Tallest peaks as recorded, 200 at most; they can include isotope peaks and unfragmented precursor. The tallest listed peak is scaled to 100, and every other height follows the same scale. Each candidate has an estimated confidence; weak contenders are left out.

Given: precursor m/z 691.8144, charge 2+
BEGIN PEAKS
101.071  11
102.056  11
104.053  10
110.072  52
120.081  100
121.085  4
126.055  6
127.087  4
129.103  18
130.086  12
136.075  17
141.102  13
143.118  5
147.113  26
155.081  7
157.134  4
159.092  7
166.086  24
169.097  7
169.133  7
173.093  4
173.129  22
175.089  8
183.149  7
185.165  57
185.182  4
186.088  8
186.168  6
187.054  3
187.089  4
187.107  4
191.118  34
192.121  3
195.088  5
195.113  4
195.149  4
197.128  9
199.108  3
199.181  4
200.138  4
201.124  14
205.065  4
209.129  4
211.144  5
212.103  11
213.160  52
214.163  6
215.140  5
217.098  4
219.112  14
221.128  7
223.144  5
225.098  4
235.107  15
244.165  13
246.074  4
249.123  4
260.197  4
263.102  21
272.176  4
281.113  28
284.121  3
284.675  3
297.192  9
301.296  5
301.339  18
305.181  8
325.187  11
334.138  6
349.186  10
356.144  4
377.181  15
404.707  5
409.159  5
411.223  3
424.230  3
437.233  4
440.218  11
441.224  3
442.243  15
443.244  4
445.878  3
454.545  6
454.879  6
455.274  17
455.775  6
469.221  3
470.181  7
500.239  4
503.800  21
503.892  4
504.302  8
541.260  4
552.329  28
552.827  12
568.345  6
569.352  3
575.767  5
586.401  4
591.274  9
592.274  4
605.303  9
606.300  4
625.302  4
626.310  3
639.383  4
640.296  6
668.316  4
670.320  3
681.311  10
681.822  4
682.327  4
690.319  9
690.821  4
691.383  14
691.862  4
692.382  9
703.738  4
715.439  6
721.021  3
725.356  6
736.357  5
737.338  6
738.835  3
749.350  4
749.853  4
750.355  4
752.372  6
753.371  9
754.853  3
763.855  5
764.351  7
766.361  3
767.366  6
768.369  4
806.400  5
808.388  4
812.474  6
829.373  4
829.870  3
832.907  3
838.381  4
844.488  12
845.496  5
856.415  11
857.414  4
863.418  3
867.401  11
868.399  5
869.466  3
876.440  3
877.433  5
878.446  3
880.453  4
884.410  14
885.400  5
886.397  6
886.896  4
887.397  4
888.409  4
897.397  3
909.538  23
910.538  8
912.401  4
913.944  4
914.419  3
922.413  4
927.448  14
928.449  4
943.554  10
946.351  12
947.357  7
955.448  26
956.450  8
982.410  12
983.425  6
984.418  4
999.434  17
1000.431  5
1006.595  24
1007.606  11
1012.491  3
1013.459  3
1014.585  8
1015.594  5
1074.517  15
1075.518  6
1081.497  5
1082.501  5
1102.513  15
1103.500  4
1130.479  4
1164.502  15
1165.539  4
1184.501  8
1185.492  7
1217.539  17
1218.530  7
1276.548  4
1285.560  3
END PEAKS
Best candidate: AFSYRQMAFDF
Probability: 99%
Formula: C65H87N15O17S
Bond coverage: 8 of 10
Residues the ladder does not order: A1-F2, S3-Y4
Assigned peaks: 101.071 (imm(Q)) | 104.053 (imm(M)) | 120.081 (imm(F)) | 121.085 (imm(F) M+1) | 136.075 (imm(Y)) | 166.086 (y1) | 191.118 (a2) | 192.121 (a2 M+1) | 219.112 (b2) | 263.102 (y2-H2O) | 281.113 (y2) | 334.138 (internal-AFD) | 469.221 (b8-H2O 2+) | 625.302 (b5) | 626.310 (b5 M+1) | 753.371 (b6) | 856.415 (a7) | 857.414 (a7 M+1) | 884.410 (b7) | 897.397 (y7-NH3) | 914.419 (y7) | 927.448 (a8) | 928.449 (a8 M+1) | 955.448 (b8) | 956.450 (b8 M+1) | 1074.517 (a9) | 1075.518 (a9 M+1) | 1102.513 (b9) | 1164.502 (y9) | 1217.539 (b10)

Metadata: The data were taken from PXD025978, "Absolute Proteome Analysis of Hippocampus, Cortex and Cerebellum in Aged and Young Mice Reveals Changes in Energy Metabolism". Species sampled: Mus musculus. Brain regions lysed in SDS; MED FASP digestion with LysC then trypsin without cysteine alkylation; LC-MS/MS on Q Exactive HF; MaxQuant analysis with total protein approach quantification. The sample: strain: C57BL/10J; extract: SDS lysate, MED FASP LysC and trypsin digest. The protease here was trypsin. Instrument and fragmentation method: Q Exactive HF, HCD.